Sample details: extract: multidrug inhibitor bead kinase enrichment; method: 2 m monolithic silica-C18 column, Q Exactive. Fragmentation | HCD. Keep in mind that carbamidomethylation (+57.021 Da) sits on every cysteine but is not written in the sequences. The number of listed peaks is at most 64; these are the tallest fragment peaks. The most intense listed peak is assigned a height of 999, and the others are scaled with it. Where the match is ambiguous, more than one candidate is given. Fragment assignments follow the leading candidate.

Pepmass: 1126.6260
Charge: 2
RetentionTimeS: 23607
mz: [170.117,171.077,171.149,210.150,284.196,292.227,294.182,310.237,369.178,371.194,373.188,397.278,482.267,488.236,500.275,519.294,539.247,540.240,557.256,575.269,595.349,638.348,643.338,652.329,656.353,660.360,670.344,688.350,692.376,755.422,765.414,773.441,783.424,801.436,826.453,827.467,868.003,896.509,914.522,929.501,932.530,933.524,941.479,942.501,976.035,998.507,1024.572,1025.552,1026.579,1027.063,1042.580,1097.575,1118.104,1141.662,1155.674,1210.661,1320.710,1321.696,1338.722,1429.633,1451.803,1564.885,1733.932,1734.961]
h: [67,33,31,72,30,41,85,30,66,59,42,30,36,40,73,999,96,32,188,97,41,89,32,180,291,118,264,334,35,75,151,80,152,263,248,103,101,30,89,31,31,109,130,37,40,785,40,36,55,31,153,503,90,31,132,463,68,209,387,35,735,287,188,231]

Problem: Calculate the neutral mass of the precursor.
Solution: With 1.00728 as the proton mass, (m/z − 1.00728) × 2 = 2251.237 Da.

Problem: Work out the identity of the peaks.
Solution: {"284.20": "GLI internal", "294.18": "y2", "371.19": "b4-H2O", "373.19": "PQF internal", "397.28": "GLIL internal", "519.29": "y4", "557.26": "b6-H2O", "575.27": "b6", "656.35": "y5", "660.36": "a7", "670.34": "b7-H2O", "688.35": "b7", "755.42": "y6", "773.44": "a8", "783.42": "b8-H2O", "801.44": "b8", "826.45": "y7", "868.00": "y16(2+)", "896.51": "b9-H2O", "914.52": "b9", "932.53": "y17(2+)", "941.48": "y8", "976.04": "y18(2+)", "998.51": "y9", "1024.57": "b10-H2O", "1025.55": "b10-NH3", "1042.58": "b10", "1097.58": "y10", "1118.10": "p-NH3(2+)", "1155.67": "b11", "1210.66": "y11", "1320.71": "y12-H2O", "1321.70": "y12-NH3", "1338.72": "y12", "1451.80": "y13", "1564.89": "y14", "1733.93": "b17"}

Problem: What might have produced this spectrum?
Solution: LSTSEGLILQLVGDAVHPQFK (confidence 99%)

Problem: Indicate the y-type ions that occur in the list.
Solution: y2, y4, y5, y6, y7, y8, y9, y10, y11, y12, y13, y14, y16, y17 and y18.

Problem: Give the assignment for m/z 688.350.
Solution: m/z: 688.350 | Ion: b7 | Description: the first 7 residues (LSTSEGL), charge 1+

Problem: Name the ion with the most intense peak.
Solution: m/z 519.294: y4, the last 4 residues (PQFK), charge 1+.